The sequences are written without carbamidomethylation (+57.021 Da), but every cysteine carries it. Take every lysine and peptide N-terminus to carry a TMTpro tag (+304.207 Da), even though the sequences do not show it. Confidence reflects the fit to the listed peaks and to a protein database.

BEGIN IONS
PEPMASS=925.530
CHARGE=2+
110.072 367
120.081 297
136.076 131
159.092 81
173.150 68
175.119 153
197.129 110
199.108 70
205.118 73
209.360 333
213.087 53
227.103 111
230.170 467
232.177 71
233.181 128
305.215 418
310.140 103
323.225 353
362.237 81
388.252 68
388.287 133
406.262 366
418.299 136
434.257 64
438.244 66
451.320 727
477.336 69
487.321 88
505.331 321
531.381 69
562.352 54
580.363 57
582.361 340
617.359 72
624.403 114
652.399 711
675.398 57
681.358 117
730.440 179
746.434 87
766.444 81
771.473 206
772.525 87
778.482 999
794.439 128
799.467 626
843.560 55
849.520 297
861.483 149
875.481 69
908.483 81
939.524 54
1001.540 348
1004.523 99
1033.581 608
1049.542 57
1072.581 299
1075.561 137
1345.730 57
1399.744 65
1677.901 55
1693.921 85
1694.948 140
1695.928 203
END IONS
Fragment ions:
451.320	y1 +K
582.361	y2 +M
778.482	y4 +PV
849.520	y5 +A
1345.730	y8 +FFW[+15.9949]
406.262	b1 +T
505.331	b2 +V
652.399	b3 +F
799.467	b4 +F
1001.540	b5 +W[+15.9949]
1072.581	b6 +A
1399.744	b9 +PVM
487.321	b2-H2O
477.336	a2
624.403	a3
771.473	a4
197.129	internal PV
120.081	imm. F
159.092	imm. W
305.215	cleaved tag
Likeliest peptide: TVFFW[+15.9949]APVMK
Match probability: 0.99
Modifications: oxidation on W5 | Molecular formula: C78[13C]14H138N14[15N]4O19S | Theoretical neutral mass: 1849.0457 Da | Matched intensity: 53% | Backbone bonds with an ion: 8 of 9 | From protein: Mitochondrial pyruvate carrier (MPC2, A0A9F2R2T0) | Observed mass: 1849.045 Da

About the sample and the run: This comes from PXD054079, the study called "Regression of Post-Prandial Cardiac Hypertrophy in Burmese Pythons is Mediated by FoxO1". Source organism: Python bivittatus. Conditions of this sample: material: heart ventricle tissue; mixed: pooled feeding timepoints (TMT multiplex). Cleavage enzyme: trypsin. What were the spectra measured on? Q Exactive HF-X. Processing: isotope clusters collapsed and converted to charge 1; other peaks left as measured.